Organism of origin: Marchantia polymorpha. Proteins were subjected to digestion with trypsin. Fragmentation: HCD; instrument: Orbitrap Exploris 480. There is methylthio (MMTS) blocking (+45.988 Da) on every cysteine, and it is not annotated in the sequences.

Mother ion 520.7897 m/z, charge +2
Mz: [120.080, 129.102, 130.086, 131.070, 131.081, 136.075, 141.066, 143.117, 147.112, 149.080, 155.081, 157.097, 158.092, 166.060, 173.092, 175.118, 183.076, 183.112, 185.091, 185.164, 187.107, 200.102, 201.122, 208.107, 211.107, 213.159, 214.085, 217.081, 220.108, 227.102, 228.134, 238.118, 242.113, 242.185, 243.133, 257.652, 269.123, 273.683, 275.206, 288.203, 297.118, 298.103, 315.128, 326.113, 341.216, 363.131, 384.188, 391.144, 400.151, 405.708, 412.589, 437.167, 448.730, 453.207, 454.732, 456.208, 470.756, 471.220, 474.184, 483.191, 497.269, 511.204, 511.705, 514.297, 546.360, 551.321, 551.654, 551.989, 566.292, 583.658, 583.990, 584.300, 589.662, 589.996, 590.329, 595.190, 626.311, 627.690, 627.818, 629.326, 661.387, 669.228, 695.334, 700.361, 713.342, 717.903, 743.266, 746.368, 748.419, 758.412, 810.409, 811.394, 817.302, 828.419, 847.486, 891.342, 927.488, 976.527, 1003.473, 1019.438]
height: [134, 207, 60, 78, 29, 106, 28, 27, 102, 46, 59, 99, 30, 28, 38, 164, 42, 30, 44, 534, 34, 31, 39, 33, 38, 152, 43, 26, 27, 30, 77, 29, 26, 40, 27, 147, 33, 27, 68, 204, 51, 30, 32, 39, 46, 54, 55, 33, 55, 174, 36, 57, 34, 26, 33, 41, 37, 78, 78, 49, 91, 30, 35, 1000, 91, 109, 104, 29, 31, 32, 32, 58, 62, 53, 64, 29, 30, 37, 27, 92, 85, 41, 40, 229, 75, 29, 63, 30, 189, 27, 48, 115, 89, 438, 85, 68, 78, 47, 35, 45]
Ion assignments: y1 at 175.118, y2 at 288.203, y4 at 514.297, y4^2 at 257.652, y5 at 629.326, y6 at 700.361, y7 at 828.419, y8 at 927.488, b2 at 213.159, b3 at 341.216, y1-NH3 at 158.092, y4-NH3 at 497.269, y7-H2O at 810.409, y7-NH3 at 811.394, y7-H2O^2 at 405.708, a2 at 185.164, internal-QA at 200.102, internal-PE at 227.102, internal-VQ at 228.134, internal-EL at 243.133, internal-QAD at 315.128
Peptide call: IVQADPELR
Confidence: firm
Other possibilities: n/a
Modifications: none | Elemental formula: C45H77N13O15 | Calculated mass: 1039.5662 Da | Precursor error: -1.3 ppm | Share of listed intensity explained: 47% | Bond coverage: 7 of 8 | From protein: Disease resistance R13L4/SHOC-2-like LRR domain-containing protein (AXG93_4332s1140, A0A176W2D5) | Neutral mass: 1039.565 Da | Residues the ladder does not order: P6-E7